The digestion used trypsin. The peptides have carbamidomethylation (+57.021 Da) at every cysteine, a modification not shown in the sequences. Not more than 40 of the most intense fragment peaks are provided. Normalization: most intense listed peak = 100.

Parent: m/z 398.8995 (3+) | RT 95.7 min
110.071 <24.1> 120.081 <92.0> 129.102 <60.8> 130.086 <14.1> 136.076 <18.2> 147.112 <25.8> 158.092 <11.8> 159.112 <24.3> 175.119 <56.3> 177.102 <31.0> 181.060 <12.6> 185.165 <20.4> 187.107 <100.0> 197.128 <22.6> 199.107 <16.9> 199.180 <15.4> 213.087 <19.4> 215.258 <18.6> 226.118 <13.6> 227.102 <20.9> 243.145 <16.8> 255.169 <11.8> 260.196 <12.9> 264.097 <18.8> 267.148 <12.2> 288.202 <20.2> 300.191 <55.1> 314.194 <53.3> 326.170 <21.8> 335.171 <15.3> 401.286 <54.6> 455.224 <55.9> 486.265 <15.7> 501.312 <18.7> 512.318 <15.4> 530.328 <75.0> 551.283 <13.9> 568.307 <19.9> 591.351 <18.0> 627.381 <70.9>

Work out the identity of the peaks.
175.119  y1
288.202  y2
401.286  y3
530.328  y4
627.381  y5
314.194  y5^2
243.145  b2
455.224  b4
568.307  b5
158.092  y1-NH3
512.318  y4-H2O
226.118  b2-NH3
551.283  b5-NH3
326.170  int(PDI)

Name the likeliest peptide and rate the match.
KNPDIPELLR - very high

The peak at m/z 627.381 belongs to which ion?
m/z 627.381 is identified as y5, representing the last 5 residues (PELLR), charge 1+.

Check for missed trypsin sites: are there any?
Missed cleavages: 1; C-terminal to K1.